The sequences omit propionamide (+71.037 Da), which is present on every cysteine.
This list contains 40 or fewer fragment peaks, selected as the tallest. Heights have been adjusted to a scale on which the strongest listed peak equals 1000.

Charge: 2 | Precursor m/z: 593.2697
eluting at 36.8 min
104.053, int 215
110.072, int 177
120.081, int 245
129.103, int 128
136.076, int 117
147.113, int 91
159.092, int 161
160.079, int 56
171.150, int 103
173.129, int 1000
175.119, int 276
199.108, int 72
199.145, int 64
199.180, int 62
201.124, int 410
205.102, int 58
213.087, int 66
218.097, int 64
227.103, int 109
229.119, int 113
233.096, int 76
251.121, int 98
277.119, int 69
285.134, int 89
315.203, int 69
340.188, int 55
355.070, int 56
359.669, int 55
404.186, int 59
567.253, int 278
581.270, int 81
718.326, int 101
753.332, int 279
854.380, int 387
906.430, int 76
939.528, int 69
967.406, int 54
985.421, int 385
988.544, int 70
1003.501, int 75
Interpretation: SIMTWYNDR (fairly high, 90%)
PTMs: none; Calculated mass: 1184.5284 Da; Error: -3.0 ppm; Matched intensity: 62%; Backbone bonds with an ion: 6 of 8; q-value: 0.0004; Precursor neutral mass: 1184.525 Da; Order taken from the database: S1-I2, N7-D8
Fragment annotation:
y1	175.119
y3	404.186
y4	567.253
y5	753.332
y6	854.380
y7	985.421
b2	201.124
y7-H2O	967.406
a2	173.129
internal MT-CO	205.102
internal MT	233.096
immonium M	104.053
immonium Y	136.076
immonium W	159.092

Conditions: Cleavage enzyme: trypsin. Instrument for these spectra: Q Exactive.